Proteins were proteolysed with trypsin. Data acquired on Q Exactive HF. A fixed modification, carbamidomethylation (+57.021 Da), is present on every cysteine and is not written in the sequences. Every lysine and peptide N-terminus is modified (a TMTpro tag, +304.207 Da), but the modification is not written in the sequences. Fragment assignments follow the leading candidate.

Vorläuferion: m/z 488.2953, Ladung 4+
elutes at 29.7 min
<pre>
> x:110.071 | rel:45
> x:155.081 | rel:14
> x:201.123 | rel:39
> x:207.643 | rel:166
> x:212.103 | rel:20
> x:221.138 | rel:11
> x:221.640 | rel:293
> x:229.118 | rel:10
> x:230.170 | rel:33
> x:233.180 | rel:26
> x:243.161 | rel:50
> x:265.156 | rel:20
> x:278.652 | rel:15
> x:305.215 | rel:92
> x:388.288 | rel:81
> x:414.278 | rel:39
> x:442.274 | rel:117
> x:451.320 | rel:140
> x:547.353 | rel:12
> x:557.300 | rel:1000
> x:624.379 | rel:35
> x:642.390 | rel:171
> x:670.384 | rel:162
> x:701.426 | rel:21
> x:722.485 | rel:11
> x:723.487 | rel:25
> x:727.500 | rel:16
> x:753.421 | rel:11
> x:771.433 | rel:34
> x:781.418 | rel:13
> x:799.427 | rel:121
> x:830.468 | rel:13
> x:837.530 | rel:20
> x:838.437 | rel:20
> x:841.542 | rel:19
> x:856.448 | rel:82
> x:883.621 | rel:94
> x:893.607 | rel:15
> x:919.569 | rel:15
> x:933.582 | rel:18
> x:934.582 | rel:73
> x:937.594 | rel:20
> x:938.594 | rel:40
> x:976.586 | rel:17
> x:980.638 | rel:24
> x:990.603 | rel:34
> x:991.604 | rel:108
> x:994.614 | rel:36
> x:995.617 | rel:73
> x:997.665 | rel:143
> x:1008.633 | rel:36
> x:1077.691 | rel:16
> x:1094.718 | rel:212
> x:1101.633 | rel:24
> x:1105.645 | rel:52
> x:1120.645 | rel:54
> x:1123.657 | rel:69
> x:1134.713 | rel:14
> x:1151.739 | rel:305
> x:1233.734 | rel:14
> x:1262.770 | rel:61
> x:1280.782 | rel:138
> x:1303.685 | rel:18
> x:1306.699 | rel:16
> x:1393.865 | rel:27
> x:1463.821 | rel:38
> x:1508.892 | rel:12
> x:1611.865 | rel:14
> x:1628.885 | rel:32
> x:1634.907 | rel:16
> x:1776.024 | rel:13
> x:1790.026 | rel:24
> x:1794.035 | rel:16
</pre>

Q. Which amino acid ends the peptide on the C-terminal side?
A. That is lysine (K).

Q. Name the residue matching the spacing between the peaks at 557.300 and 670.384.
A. Gap of 113.084 observed, consistent with residue mass 113.084 for leucine or isoleucine (L/I).

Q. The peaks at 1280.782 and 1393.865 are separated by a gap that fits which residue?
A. The observed gap, 113.083, agrees with the residue mass of leucine or isoleucine (L/I), 113.084.

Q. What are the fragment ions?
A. 451.320 (y(1)), 883.621 (y(2)), 997.665 (y(3)), 1094.718 (y(4)), 1151.739 (y(5)), 1280.782 (y(6)), 1393.865 (y(7)), 1508.892 (y(8)), 442.274 (b(1)), 221.640 (b(1)++), 557.300 (b(2)), 670.384 (b(3)), 799.427 (b(4)), 856.448 (b(5)), 980.638 (y(3)-NH3), 1077.691 (y(4)-NH3), 1134.713 (y(5)-NH3), 1262.770 (y(6)-H2O), 781.418 (b(4)-H2O), 838.437 (b(5)-H2O), 414.278 (a(1)), 642.390 (a(3)), 771.433 (a(4)), 155.081 (int(GP)), 201.123 (int(DL-CO)), 212.103 (int(PN)), 229.118 (int(DL)), 547.353 (int(NK)), 701.426 (int(GPNK)), 110.071 (immonium H), 305.215 (intact tag)

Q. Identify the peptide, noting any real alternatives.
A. HDLEGPNKK [firm, 99%]

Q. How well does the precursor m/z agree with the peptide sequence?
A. m/z (calc) = 488.2952; error = +0.3 ppm.

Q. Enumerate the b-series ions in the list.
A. b1, b2, b3, b4 and b5.

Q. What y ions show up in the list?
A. y1, y2, y3, y4, y5, y6, y7 and y8.

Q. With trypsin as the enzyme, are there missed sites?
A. 1 missed: after K8.